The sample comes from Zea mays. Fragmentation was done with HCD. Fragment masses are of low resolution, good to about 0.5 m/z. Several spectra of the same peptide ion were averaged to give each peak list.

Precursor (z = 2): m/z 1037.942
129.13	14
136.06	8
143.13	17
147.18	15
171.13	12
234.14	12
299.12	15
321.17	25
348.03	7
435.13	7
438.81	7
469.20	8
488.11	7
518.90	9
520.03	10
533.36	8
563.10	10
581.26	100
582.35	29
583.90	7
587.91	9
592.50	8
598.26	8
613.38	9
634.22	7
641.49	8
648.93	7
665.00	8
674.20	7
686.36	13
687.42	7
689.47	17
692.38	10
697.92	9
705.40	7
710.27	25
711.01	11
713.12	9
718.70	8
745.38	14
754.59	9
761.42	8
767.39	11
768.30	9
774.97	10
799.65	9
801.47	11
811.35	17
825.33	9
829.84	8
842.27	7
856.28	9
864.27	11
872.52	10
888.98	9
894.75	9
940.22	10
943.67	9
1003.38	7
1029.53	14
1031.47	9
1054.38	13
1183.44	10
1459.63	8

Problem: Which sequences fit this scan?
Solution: GLQTSEEM(ox)ENETEPYSSK - 99%

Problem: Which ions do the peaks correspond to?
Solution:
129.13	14 y1-H2O
136.06	8 imm(Y)
143.13	17 a2
147.18	15 y1
171.13	12 b2
234.14	12 y2
299.12	15 b3
321.17	25 y3
348.03	7 ?
435.13	7 ?
438.81	7 ?
469.20	8 b5-H2O
488.11	7 ?
518.90	9 ?
520.03	10 ?
533.36	8 ?
563.10	10 ?
581.26	100 y5
582.35	29 y5 13C
583.90	7 ?
587.91	9 ?
592.50	8 y10(2+)
598.26	8 b6-H2O
613.38	9 ?
634.22	7 ?
641.49	8 ?
648.93	7 ?
665.00	8 ?
674.20	7 ?
686.36	13 ?
687.42	7 ?
689.47	17 ?
692.38	10 y6-H2O
697.92	9 ?
705.40	7 ?
710.27	25 y6
711.01	11 ?
713.12	9 ?
718.70	8 ?
745.38	14 b7
754.59	9 ?
761.42	8 ?
767.39	11 ?
768.30	9 ?
774.97	10 ?
799.65	9 ?
801.47	11 ?
811.35	17 y7
825.33	9 ?
829.84	8 ?
842.27	7 ?
856.28	9 ?
864.27	11 a8
872.52	10 ?
888.98	9 y15(2+)
894.75	9 ?
940.22	10 ?
943.67	9 ?
1003.38	7 b9-H2O
1029.53	14 ?
1031.47	9 ?
1054.38	13 y9
1183.44	10 y10
1459.63	8 y12

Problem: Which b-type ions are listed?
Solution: b2, b3 and b7.

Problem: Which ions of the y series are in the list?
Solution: y1, y2, y3, y5, y6, y7, y9, y10, y12 and y15.

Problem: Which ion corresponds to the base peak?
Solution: It is y5 at m/z 581.26: the last 5 residues (PYSSK), charge 1+.